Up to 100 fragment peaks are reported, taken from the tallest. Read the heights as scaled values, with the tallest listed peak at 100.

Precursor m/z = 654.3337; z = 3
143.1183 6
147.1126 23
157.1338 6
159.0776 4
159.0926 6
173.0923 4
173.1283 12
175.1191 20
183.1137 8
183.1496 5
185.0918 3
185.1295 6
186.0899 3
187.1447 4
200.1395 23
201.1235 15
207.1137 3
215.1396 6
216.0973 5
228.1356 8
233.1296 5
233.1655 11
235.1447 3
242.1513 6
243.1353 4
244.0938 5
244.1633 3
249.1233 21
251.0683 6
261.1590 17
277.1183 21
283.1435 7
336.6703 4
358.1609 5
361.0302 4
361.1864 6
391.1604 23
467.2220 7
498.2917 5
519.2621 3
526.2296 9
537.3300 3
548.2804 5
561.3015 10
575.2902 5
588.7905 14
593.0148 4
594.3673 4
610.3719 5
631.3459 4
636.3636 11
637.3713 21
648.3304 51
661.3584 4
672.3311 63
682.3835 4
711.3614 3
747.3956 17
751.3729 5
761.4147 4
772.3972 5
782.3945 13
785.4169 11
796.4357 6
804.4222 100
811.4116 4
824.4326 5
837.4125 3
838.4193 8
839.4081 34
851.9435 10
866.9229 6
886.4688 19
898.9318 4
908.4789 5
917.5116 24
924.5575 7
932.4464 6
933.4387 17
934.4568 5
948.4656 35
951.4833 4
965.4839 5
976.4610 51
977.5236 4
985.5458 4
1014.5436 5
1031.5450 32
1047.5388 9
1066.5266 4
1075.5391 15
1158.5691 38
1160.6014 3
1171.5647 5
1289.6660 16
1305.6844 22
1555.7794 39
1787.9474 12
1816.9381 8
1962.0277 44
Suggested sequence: YRFLSN(+0.98)GHVTIPGQQDK
Match confidence: 0.90
Theoretical neutral mass: 1959.9803 Da
Mass error: -0.5 ppm
Explained intensity: 35%
Protein match: Myosin-9 (MYH9, P35579)
Taxon: Homo sapiens
Observed mass: 1959.979 Da
Residues whose order the peaks leave open: Y1-N6, P12-D16
Assignments: y1 = 147.1126, int. PGQ = 283.1435, y6²⁺ = 336.6703, int. PGQQD = 526.2296, b10²⁺ = 588.7905, prec-H2O³⁺ = 648.3304, y6 = 672.3311, b6 = 782.3945, y7 = 785.4169, a7 = 811.4116, b7 = 839.4081, y8 = 886.4688, b16-H2O²⁺ = 898.9318, a8 = 948.4656, b8 = 976.4610, y9 = 985.5458, a9 = 1047.5388, b9 = 1075.5391, b10-H2O = 1158.5691, b11 = 1289.6660

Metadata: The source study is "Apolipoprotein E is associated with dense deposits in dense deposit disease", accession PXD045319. The biological material was derived from Homo sapiens. Recorded for this sample: material: laser-microdissected glomeruli (FFPE kidney biopsy); clinical group: C3 glomerulonephritis. The digesting enzyme was trypsin.